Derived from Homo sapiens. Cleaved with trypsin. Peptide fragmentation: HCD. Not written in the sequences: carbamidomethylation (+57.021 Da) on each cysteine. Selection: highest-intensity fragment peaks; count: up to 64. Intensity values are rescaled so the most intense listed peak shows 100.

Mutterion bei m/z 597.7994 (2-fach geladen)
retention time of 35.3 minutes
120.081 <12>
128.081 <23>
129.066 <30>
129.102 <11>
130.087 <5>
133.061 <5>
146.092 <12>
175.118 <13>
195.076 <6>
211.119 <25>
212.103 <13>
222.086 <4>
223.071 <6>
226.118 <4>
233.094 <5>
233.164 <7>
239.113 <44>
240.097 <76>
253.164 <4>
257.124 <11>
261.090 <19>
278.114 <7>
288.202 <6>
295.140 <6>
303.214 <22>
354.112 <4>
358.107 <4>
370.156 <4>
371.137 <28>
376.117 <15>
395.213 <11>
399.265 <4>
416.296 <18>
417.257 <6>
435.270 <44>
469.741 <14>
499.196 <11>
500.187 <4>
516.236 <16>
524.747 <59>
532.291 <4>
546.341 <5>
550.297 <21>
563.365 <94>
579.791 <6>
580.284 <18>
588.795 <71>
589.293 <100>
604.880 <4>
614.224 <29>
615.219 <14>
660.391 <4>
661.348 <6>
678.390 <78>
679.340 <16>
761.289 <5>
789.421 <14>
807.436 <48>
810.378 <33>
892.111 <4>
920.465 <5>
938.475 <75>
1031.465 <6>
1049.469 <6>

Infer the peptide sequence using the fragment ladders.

The precursor is at m/z 597.7994, its charge is 2+, and its neutral mass is 1193.584 Da.

Here is the y series, read from the C-terminus and starting from water plus a proton (19.018):
y2 303.214: +284.196 = a gap that could be K + R
y3 416.296: +113.082 = L/I
y4 563.365: +147.069 = F
y5 678.390: +115.025 = D
y6 807.436: +129.046 = E
y7 938.475: +131.039 = M
From the final y ion to the full peptide (MH+): 256.12 = possibly Q + Q

These singly charged ions give only part of the sequence: [256.12]MEDFL[284.196]. Leu and Ile weigh the same, so both are written L.

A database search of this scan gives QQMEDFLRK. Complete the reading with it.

- QQ: calculated 256.117, observed 256.12
- RK: calculated 284.196, observed 284.196
Calculated mass 1193.586 Da; observed 1193.584 Da.

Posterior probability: 99%
Fragment matches: 120.081 imm F; 129.102 y(1)-H2O; 130.087 y(1)-NH3; 233.094 int ME-CO; 239.113 b(2)-H2O; 240.097 b(2)-NH3; 257.124 b(2); 261.090 int ME; 303.214 y(2); 358.107 int MED-H2O; 370.156 b(3)-H2O; 371.137 b(3)-NH3; 376.117 int MED; 395.213 y(6)-H2O++; 416.296 y(3); 469.741 y(7)++; 499.196 b(4)-H2O; 516.236 b(8)-NH3++; 524.747 b(8)++; 532.291 int DFLR; 546.341 y(4)-NH3; 563.365 y(4); 588.795 precursor-H2O++; 589.293 precursor-NH3++; 614.224 b(5)-H2O; 678.390 y(5); 761.289 b(6)-H2O; 789.421 y(6)-H2O; 807.436 y(6); 920.465 y(7)-H2O; 938.475 y(7); 1031.465 b(8)-NH3